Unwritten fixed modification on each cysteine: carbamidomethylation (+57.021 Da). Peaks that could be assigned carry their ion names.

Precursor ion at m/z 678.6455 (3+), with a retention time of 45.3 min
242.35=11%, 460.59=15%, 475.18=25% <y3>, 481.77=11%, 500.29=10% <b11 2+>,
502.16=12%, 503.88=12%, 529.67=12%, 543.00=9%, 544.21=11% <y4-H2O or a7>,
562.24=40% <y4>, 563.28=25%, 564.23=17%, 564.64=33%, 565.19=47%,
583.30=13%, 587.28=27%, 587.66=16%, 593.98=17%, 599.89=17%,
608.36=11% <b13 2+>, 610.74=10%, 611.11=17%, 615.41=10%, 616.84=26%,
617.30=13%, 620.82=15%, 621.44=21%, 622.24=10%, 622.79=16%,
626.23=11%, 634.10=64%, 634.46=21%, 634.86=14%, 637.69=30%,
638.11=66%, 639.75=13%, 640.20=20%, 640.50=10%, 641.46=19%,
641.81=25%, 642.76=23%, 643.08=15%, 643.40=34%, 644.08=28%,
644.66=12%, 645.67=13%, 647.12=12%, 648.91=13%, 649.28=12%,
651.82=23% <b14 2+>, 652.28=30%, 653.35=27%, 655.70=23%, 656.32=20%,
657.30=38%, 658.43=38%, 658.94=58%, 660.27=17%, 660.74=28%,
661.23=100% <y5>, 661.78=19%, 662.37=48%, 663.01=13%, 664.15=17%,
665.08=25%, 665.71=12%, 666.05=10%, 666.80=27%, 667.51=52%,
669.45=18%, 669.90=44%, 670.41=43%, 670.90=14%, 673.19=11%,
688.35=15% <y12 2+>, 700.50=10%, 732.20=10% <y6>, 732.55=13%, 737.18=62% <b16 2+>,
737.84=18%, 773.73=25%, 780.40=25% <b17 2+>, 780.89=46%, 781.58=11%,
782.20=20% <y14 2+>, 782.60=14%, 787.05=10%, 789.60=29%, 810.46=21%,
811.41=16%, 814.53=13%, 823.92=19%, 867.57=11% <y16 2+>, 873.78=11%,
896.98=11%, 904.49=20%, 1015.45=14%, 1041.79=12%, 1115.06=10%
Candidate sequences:
#1 DGAGAVTSNPEDTSAVSWNR (0.99)
Modifications: none; Theoretical neutral mass: 2032.9086 Da; Share of listed intensity explained: 17%; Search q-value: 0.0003; Source protein: Polyglutamine-binding protein 1 (At2g41020, Q67ZZ1); Protein's organism: Arabidopsis thaliana; Order not shown by the fragments: D1-G4, A5-V6, T7-S8, N9-E11, D12-T13, W18-R20

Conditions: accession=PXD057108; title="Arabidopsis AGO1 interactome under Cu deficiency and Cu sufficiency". The material is from Arabidopsis thaliana. Sample conditions: strain: Col-0; material: seedlings; time: 12 days growth; extract: Strep-Tactin affinity purification of TST-AGO1 complexes. Proteins were digested with trypsin. Measured on Orbitrap Fusion (CID). Expect fragment mass errors of up to 0.5 m/z.